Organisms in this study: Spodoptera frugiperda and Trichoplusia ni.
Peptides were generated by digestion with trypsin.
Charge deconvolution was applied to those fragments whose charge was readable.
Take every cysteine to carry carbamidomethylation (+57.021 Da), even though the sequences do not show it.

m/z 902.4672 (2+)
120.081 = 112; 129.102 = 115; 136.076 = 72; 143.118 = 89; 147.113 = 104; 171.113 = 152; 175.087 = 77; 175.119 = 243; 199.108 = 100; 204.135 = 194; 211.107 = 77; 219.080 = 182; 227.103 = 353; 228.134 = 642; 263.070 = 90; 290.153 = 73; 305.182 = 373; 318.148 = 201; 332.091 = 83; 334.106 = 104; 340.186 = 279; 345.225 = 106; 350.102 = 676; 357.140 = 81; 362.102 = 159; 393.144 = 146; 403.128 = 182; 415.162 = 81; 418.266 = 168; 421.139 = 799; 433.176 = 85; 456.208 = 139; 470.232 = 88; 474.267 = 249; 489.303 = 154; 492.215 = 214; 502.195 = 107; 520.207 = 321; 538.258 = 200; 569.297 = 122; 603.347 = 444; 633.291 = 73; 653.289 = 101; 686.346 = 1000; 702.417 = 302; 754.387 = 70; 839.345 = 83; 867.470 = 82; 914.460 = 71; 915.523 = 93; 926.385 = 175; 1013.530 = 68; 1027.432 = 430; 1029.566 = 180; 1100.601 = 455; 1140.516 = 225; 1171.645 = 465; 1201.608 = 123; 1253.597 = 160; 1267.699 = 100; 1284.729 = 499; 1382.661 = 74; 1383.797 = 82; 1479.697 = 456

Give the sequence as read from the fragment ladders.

From precursor m/z 902.4672 and charge 2+, the neutral mass comes to 1802.920 Da.

y-ion ladder, read starting at the C-terminus, from H2O plus a proton (19.018):
y1 147.113: +128.095 = K
y2 204.135: +57.022 = G
y3 305.182: +101.047 = T
y4 418.266: +113.084 = L/I
y5 489.303: +71.037 = A
y6 603.347: +114.044 = N
y7 702.417: +99.070 = V
y9 915.523: +213.106 = perhaps G + R, or N + V (order unknown)
y10 1029.566: +114.043 = N
y11 1100.601: +71.035 = A
y12 1171.645: +71.044 = A
y13 1284.729: +113.084 = L/I
y14 1383.797: +99.068 = V
Subtract the last y ion from the whole peptide (MH+): 420.13 = a gap of unknown composition

b series read N-terminus first; origin at a proton (1.007):
b? 350.102: +349.095 = a gap of unknown composition
b? 421.139: +71.037 = A
b? 520.207: +99.068 = V
b? 633.291: +113.084 = L/I

Reading, N- to C-terminus: <349.095>AVLAAN<213.106>VNALTGK (unresolved stretches are given as masses). Leu and Ile weigh the same, so both are written L.

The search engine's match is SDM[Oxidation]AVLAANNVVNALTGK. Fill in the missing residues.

- SDM[Oxidation]: calculated 349.094, observed 349.095
- NV: calculated 213.111, observed 213.106
Calculated mass 1802.920 Da; observed 1802.920 Da.

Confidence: confident, 99%
Annotated peaks:
| m/z | ion |
|---|---|
| 421.139 | b4 |
| 350.102 | b3 |
| 1284.729 | y13 |
| 1171.645 | y12 |
| 1100.601 | y11 |
| 603.347 | y6 |
| 305.182 | y3 |
| 520.207 | b5 |
| 702.417 | y7 |
| 492.215 | a5 |
| 318.148 | internal-M[Oxidation]AV |
| 204.135 | y2 |
| 403.128 | b4-H2O |
| 219.080 | internal-M[Oxidation]A |
| 1029.566 | y10 |
| 418.266 | y4 |
| 489.303 | y5 |
| 171.113 | internal-AV |
| 393.144 | a4 |
| 456.208 | b5-CH4SO |
| 569.297 | b6-CH4SO |
| 129.102 | y1-H2O |
| 502.195 | b5-H2O |
| 147.113 | y1 |
| 334.106 | internal-DM[Oxidation]A |
| 1267.699 | y13-NH3 |
| 915.523 | y9 |
| 263.070 | internal-DM[Oxidation] |
| 143.118 | internal-AV-CO |
| 433.176 | internal-DM[Oxidation]AV |
| 332.091 | b3-H2O |
| 1383.797 | y14 |
| 357.140 | b4-CH4SO |
| 633.291 | b6 |